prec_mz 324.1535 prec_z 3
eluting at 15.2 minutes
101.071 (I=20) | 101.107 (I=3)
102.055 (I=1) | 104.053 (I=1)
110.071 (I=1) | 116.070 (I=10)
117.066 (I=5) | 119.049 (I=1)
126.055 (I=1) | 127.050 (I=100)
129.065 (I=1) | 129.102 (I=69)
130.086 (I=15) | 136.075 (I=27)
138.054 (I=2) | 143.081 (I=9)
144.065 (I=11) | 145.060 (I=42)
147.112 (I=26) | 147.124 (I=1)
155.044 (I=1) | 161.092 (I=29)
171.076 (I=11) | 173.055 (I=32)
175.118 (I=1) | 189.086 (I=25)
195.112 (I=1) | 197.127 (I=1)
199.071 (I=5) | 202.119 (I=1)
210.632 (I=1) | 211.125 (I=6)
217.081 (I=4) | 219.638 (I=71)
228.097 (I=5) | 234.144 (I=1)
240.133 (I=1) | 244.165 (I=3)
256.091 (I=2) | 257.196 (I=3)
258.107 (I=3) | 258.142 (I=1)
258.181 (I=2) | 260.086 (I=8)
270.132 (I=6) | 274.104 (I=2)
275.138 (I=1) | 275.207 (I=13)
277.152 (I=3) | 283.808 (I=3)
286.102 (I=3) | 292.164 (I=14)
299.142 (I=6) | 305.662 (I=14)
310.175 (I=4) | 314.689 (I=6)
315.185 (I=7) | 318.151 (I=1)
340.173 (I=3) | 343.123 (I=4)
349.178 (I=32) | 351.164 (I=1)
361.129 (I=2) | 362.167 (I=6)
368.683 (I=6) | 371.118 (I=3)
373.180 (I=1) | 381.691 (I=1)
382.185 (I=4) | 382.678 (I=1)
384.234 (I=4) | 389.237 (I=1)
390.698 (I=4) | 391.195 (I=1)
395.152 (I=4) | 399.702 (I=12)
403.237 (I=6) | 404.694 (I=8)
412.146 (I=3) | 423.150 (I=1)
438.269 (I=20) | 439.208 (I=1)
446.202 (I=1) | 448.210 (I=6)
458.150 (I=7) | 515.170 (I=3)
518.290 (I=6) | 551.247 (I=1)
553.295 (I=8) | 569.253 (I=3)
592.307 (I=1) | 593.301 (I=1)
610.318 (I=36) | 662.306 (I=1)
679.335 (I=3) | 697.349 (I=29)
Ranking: {"GDTSGDYKK": "secure, 99%"}
Formula: C40H63N11O17; Precursor error: -1.7 ppm; Explained intensity: 67%; Protein match: Annexin A5 (ANXA5, P08758); Protein positions: 302-310; Neutral mass: 969.439 Da; Order not fixed by the main ion series: G1-D2
Assigned peaks: 219.638 -> y(3)²⁺; 129.102 -> y(1)-H2O; 145.060 -> a(2); 610.318 -> y(5); 173.055 -> b(2); 349.178 -> y(6)²⁺; 697.349 -> y(6); 161.092 -> internal-TS-CO; 136.075 -> imm Y; 147.112 -> y(1); 189.086 -> internal-TS; 438.269 -> y(3); 130.086 -> y(1)-NH3; 305.662 -> y(5)²⁺; 292.164 -> internal-YK; 275.207 -> y(2); 399.702 -> y(7)²⁺; 171.076 -> internal-TS-H2O; 260.086 -> internal-SGD; 553.295 -> y(4); 211.125 -> y(3)-NH3²⁺; 448.210 -> y(8)-H2O²⁺; 199.071 -> internal-DT-H2O; 390.698 -> y(7)-H2O²⁺; 217.081 -> internal-DT; 343.123 -> b(4)-H2O; 277.152 -> y(4)²⁺; 101.107 -> imm K; 257.196 -> y(2)-H2O; 340.173 -> y(6)-H2O²⁺; 679.335 -> y(6)-H2O; 515.170 -> b(6)-H2O; 258.181 -> y(2)-NH3; 256.091 -> b(3)-H2O; 274.104 -> b(3); 592.307 -> y(5)-H2O; 423.150 -> internal-SGDY; 318.151 -> precursor-H2O³⁺; 155.044 -> b(2)-H2O

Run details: Species of origin: Homo sapiens. Recorded for this sample: material: primary fallopian tube epithelial cells. enzyme=trypsin. Peptides were fragmented with HCD.